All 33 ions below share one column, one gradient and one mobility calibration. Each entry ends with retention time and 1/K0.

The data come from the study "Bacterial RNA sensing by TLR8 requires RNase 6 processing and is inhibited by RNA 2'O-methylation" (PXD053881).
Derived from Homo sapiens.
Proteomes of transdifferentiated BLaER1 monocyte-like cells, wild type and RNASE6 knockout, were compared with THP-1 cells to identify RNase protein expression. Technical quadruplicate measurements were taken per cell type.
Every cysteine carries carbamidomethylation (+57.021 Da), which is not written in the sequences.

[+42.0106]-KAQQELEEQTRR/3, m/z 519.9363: 10.2 min, 1/K0 0.792
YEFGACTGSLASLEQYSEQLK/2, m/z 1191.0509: 81.7 min, 1/K0 1.271
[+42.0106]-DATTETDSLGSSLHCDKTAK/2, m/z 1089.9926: 74.7 min, 1/K0 1.184
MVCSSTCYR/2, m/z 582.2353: 10.2 min, 1/K0 0.886
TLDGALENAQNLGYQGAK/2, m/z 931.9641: 56.9 min, 1/K0 1.095
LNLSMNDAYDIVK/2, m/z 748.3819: 71.8 min, 1/K0 1.039
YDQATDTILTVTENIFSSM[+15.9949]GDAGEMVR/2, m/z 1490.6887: 93.9 min, 1/K0 1.449
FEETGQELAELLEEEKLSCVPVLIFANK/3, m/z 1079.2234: 91.8 min, 1/K0 1.090
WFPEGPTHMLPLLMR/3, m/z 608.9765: 84.1 min, 1/K0 0.810
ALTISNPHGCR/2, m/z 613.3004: 11.4 min, 1/K0 0.931
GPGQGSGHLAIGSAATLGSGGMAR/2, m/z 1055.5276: 43.1 min, 1/K0 1.205
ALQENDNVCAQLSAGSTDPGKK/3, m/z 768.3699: 32.6 min, 1/K0 1.016
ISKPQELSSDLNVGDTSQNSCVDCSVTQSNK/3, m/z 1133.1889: 49.5 min, 1/K0 1.080
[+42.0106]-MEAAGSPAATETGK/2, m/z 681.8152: 29.9 min, 1/K0 0.984
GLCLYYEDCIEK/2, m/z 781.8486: 61.2 min, 1/K0 1.012
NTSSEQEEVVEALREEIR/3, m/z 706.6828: 72.0 min, 1/K0 0.956
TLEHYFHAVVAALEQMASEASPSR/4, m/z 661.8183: 95.1 min, 1/K0 0.838
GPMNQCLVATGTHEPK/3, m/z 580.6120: 25.6 min, 1/K0 0.850
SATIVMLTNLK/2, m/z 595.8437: 64.6 min, 1/K0 0.914
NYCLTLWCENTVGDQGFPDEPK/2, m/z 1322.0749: 80.1 min, 1/K0 1.304
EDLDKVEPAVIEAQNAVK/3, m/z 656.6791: 60.1 min, 1/K0 0.846
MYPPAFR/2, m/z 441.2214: 33.1 min, 1/K0 0.815
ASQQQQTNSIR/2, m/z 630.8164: 5.9 min, 1/K0 0.898
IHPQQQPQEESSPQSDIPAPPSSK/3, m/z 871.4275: 30.9 min, 1/K0 0.937
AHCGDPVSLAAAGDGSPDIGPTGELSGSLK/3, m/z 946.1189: 66.7 min, 1/K0 0.999
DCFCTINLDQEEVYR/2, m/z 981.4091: 68.4 min, 1/K0 1.134
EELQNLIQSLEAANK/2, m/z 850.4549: 85.5 min, 1/K0 1.076
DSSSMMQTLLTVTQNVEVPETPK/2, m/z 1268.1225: 90.6 min, 1/K0 1.301
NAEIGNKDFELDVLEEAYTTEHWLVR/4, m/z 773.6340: 89.1 min, 1/K0 0.992
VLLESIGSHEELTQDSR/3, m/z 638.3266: 48.3 min, 1/K0 0.832
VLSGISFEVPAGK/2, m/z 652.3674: 65.2 min, 1/K0 0.940
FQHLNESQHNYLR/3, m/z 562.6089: 18.7 min, 1/K0 0.853
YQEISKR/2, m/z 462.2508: 3.0 min, 1/K0 0.803